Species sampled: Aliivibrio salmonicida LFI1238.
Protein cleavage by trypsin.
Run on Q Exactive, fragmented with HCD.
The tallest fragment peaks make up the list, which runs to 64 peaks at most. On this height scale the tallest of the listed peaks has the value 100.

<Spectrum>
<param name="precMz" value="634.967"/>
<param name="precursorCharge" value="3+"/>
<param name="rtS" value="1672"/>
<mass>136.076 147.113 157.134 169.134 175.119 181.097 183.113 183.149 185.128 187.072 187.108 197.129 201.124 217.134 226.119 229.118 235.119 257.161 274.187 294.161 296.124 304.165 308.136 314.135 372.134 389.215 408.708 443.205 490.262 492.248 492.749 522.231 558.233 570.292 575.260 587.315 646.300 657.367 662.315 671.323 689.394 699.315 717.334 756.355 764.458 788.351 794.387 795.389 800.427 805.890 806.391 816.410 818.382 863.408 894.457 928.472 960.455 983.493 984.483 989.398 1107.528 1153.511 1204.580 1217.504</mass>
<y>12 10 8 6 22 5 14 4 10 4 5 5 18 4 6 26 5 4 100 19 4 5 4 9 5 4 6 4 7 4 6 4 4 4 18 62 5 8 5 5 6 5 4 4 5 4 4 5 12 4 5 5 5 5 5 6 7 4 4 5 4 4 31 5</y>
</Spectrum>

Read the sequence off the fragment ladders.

The precursor is at m/z 634.967, its charge is 3+, and its neutral mass is 1901.879 Da.

y ions in order from the C-terminus, measured from water plus a proton (19.018):
y1 175.119: +156.101 = R
y2 274.187: +99.068 = V
y3 389.215: +115.028 = D
y4 490.262: +101.047 = T
y5 587.315: +97.053 = P
y? 800.427: +213.112 = maybe G + R, or N + V; order not shown
y? 960.455: +160.028 = C(+57.02)
y? 1107.528: +147.073 = F
y? 1204.580: +97.052 = P
Interval from the last y ion to the full peptide (MH+): 698.31 = a gap (residues unknown)

b series | from N-terminus | start H+ (1.007):
b2 229.118: +228.111 = maybe D + L/I, or E + V, or M + P; order not shown
b? 699.315: +470.197 = a gap (residues unknown)
b? 1217.504: +518.189 = a gap (residues unknown)

Between the cleavages of b 1217.504 and y 800.427, by the precursor mass: 114.04 = perhaps N, or G + G
Between the cleavages of b 1217.504 and y 587.315, by the precursor mass: 99.07 = V

The steps fix [228.111 Da][470.197 Da]PFC(cam)[114.04 Da]VPTDVR, where a mass stands for residues that they leave open.

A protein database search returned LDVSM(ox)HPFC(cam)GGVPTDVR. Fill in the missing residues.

LD accounts for the 228.111 gap (calc. 228.111).
VSM(ox)H accounts for the 470.197 gap (calc. 470.195).
GG accounts for the 114.04 gap (calc. 114.043).
The whole peptide comes to 1901.876 Da, against 1901.879 measured.

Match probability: 0.99
What each peak is: 175.119 y1; 274.187 y2; 389.215 y3; 490.262 y4; 587.315 y5; 294.161 y5^2; 800.427 y8; 960.455 y9; 1107.528 y10; 1204.580 y11; 671.323 y12^2; 788.351 y14^2; 229.118 b2; 699.315 b6; 1217.504 b11; 257.161 y2-17; 570.292 y5-17; 662.315 y12-18^2; 756.355 y14-64^2; 1153.511 b11-64; 201.124 a2; 169.134 internal-VP-28; 187.108 internal-VS; 197.129 internal-VP; 235.119 internal-HP; 296.124 internal-PTD-18; 314.135 internal-PTD; 372.134 internal-SM(ox)H